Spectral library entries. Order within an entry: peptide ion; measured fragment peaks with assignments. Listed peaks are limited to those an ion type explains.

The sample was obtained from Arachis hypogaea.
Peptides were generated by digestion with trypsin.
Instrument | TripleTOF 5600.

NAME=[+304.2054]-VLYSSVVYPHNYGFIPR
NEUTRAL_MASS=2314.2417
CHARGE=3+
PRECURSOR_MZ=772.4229
110.0723 = 0.370 (H immonium); 136.0775 = 1.000 (Y immonium); 175.1225 = 0.272 (y1+); 272.1689 = 0.198 (y2+); 305.2138 = 0.293 (intact tag); 335.1395 = 0.130 (internal-NYG);
404.2803 = 0.477 (b1+); 517.3613 = 0.358 (b2+); 532.3336 = 0.208 (y4+); 550.7862 = 0.100 (y9++); 589.3538 = 0.160 (y5+); 680.4324 = 0.119 (b3+);
836.4929 = 0.315 (b5-H2O+); 854.5049 = 0.189 (b5+); 866.4470 = 0.304 (y7+); 935.5638 = 0.206 (b6-H2O+); 953.5663 = 0.330 (b6+); 1003.5064 = 0.109 (y8+);
1100.5745 = 0.327 (y9+); 1263.6334 = 0.109 (y10+)
Certainty: near certain